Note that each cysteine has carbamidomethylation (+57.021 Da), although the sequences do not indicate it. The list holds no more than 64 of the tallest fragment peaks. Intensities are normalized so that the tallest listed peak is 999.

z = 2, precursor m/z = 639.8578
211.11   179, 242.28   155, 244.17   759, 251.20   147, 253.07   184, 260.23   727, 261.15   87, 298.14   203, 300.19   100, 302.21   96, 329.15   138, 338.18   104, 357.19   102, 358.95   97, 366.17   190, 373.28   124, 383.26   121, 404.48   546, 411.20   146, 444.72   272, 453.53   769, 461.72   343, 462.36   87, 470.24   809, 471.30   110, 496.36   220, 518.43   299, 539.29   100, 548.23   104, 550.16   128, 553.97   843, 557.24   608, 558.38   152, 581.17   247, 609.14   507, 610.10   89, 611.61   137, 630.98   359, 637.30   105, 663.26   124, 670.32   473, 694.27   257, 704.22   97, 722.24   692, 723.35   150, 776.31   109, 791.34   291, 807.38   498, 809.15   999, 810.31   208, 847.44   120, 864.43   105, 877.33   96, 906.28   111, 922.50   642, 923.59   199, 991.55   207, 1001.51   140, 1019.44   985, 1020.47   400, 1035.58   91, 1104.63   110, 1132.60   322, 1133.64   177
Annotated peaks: 260.23 y(2) +IK; 373.28 y(3) +L; 470.24 y(4) +P; 557.24 y(5) +S; 670.32 y(6) +L; 807.38 y(7) +H; 404.48 y(7)^2; 922.50 y(8) +D; 461.72 y(8)^2; 1035.58 y(9) +L; 518.43 y(9)^2; 553.97 y(10)^2 +A; 244.17 b(3) +GDA; 357.19 b(4) +L; 609.14 b(6) +DH; 722.24 b(7) +L; 809.15 b(8) +S; 906.28 b(9) +P; 1019.44 b(10) +L; 1132.60 b(11) +I; 539.29 y(5)-H2O; 704.22 b(7)-H2O; 791.34 b(8)-H2O; 1001.51 b(10)-H2O; 329.15 a(4); 581.17 a(6); 694.27 a(7); 630.98 precursor-H2O^2; 471.30 y(4) M+1; 558.38 y(5) M+1; 610.10 b(6) M+1; 723.35 b(7) M+1; 810.31 b(8) M+1; 923.59 y(8) M+1; 1020.47 b(10) M+1; 1133.64 b(11) M+1
Assignment: GDALDHLSPLIK
Conf.: very strong, 99%
Alternatives: -
Chemical formula: C57H95N15O18
Calculated monoisotopic mass: 1277.6980 Da
Precursor mass error: +2.4 ppm
Matched intensity: 75%
Bonds covered: 10 of 11
Source protein: Pulcherriminic acid synthase (cypX, O34926)
Position in protein: 98-109
Cleavage: one end was not made by the enzyme
Order not fixed by the main ion series: G1-D2

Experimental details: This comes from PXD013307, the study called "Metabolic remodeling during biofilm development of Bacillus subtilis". The sample was sourced from Bacillus subtilis subsp. subtilis NCIB 3610 = ATCC 6051 = DSM 10. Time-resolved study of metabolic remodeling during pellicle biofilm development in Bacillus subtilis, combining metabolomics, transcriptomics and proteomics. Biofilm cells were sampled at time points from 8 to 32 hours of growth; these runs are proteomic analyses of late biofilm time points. Recorded for this sample: strain: NCIB 3610; material: pellicle biofilm cells; time: 28 h. The digestion used trypsin. Frag. method: HCD. Fragments were measured at unit resolution, so match them within 0.5 m/z.